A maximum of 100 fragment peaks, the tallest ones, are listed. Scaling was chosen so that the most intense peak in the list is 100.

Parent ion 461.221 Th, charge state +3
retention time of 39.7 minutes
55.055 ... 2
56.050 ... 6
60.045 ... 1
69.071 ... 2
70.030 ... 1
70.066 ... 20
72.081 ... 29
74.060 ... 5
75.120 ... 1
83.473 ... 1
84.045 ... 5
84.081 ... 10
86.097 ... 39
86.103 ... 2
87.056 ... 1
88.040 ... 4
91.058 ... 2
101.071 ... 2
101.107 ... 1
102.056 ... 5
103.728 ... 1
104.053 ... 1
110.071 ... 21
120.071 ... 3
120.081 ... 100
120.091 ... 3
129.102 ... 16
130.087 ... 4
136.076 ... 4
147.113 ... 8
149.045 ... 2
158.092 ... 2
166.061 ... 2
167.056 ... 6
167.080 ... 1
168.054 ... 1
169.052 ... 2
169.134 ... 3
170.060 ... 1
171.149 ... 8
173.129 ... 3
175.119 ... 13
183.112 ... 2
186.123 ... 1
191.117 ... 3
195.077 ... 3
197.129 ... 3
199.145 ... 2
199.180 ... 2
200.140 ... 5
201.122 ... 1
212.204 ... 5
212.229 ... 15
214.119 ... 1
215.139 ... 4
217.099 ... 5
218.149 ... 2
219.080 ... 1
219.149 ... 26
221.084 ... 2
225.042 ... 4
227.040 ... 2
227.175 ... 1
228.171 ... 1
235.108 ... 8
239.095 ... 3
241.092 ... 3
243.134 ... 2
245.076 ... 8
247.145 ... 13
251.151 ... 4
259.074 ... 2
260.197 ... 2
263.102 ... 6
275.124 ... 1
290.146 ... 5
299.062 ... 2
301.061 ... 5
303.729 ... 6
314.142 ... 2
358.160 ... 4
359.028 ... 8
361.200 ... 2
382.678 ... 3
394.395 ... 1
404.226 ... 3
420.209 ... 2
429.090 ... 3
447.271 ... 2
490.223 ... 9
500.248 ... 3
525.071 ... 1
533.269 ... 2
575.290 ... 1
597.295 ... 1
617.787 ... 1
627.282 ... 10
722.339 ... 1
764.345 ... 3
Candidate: FDEIIHHAEDR
Match confidence: 0.99
Alternatives: none in contention
Modified residues: none; Elemental formula: C60H88N18O20; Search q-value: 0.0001; Protein match: Phosphoserine aminotransferase (serC, A0ABM9MP17); Protein positions: 57-67; Protein's organism: Fructobacillus tropaeoli; Order not shown by the fragments: E3-I5, A8-E9
Peak identities: 84.045 imm E-H2O, 86.097 imm L/I, 88.040 imm D, 102.056 imm E, 110.071 imm H, 120.081 imm F, 158.092 y1-NH3, 175.119 y1, 235.108 a2, 263.102 b2, 290.146 y2, 314.142 y5 2+, 358.160 DEI internal, 382.678 y6 2+, 490.223 y4, 617.787 y10 2+, 627.282 y5, 764.345 y6

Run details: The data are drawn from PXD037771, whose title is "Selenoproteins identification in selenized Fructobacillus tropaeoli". Sample origin: Fructobacillus tropaeoli. Sample conditions: strain: CRL 2034; material: cell-free extract; medium: MRSf; time: 24 h growth; extract: size-exclusion chromatography selenium peak fraction, trypsin digest. Digestion: trypsin. Note that the data were acquired on Q Exactive HF with HCD fragmentation.